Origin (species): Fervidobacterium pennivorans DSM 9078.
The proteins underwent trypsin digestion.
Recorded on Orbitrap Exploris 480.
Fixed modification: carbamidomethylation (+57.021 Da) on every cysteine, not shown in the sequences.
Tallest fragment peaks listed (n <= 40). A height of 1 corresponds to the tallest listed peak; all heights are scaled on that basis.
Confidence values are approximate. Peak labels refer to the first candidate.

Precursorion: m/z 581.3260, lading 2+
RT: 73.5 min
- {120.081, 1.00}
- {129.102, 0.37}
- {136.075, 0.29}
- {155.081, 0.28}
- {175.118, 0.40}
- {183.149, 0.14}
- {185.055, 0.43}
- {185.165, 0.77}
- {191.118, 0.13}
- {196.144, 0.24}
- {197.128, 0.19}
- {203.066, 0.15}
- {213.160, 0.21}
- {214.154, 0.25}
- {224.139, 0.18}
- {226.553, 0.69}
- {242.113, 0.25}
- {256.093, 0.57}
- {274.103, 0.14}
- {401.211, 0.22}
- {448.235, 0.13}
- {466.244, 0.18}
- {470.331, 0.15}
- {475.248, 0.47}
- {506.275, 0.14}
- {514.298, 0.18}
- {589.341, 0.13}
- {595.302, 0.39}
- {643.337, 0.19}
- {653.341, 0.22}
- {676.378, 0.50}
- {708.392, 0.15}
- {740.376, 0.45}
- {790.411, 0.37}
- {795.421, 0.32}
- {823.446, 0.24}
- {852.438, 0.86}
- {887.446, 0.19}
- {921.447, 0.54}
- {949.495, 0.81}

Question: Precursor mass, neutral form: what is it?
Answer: Neutral mass: 1160.637 Da; formula: (m/z − 1.00728) × 2.

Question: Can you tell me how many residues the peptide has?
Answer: A total of 10 residues.

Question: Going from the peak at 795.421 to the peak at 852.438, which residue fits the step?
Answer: The peaks are 57.017 apart, matching glycine (G) with residue mass 57.021.

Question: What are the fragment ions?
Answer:
120.081	Imm-F
155.081	int PG
175.118	y1
185.165	a2
213.160	b2
242.113	int PGS
448.235	y3
466.244	y8-H2O++
475.248	y8++
595.302	y4
708.392	y5
795.421	y6
852.438	y7
949.495	y8

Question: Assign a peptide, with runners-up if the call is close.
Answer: VIPGSLFICR
Match confidence: near certain
Also possible: none in contention